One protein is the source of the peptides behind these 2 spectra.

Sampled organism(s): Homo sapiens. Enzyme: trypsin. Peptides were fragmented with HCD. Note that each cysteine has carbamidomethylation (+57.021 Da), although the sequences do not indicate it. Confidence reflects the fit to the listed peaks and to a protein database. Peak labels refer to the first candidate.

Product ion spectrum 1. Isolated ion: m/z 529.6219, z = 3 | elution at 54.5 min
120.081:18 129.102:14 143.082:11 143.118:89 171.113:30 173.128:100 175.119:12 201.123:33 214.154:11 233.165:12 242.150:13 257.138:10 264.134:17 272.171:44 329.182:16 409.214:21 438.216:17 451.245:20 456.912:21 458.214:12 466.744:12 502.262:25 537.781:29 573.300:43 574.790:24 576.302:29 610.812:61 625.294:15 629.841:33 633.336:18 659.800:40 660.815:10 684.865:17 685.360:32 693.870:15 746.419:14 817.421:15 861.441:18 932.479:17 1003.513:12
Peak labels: {"175.119": "y1 +R", "633.336": "y5", "746.419": "y6 +L", "861.441": "y7 +D", "932.479": "y8 +A", "466.744": "y8^2+", "1003.513": "y9 +A", "502.262": "y9^2+", "537.781": "y10^2+ +A", "573.300": "y11^2+ +A", "629.841": "y12^2+ +L", "693.870": "y13^2+ +Q", "201.123": "b2 +SL", "329.182": "b3 +Q", "684.865": "y13-H2O^2+", "685.360": "y13-NH3^2+", "173.128": "a2", "143.082": "internal AA", "214.154": "internal LQ-CO", "242.150": "internal LQ"}
Proposed sequence: SLQLAAAADLSENKR
How sure: 99%

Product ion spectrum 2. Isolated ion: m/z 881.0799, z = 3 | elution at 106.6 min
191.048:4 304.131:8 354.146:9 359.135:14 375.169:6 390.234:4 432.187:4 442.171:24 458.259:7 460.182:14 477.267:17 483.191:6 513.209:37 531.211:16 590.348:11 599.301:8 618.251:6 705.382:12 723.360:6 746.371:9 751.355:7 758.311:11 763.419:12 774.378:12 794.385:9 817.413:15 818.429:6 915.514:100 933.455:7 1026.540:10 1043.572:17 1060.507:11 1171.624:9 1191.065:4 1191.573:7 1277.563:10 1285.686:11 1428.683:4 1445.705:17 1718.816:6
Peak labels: {"390.234": "y4", "477.267": "y5 +S", "590.348": "y6 +L", "705.382": "y7 +D", "915.514": "y9 +PL", "458.259": "y9^2+", "1043.572": "y10 +Q", "1171.624": "y11 +Q", "1285.686": "y12 +N", "1445.705": "y13 +C", "723.360": "y13^2+", "933.455": "y17^2+", "359.135": "b2 +(+43.01)-EW", "460.182": "b3 +T", "618.251": "b5 +AS", "1026.540": "y10-NH3", "1428.683": "y13-NH3", "442.171": "b3-H2O", "513.209": "b4-H2O", "758.311": "b7-H2O", "432.187": "a3"}
Proposed sequence: (+43.01)-EWTASSAFSSVCNQQPLDLSSGVK
How sure: 99%

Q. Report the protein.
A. PR domain zinc finger protein 2 (PRDM2, Q13029).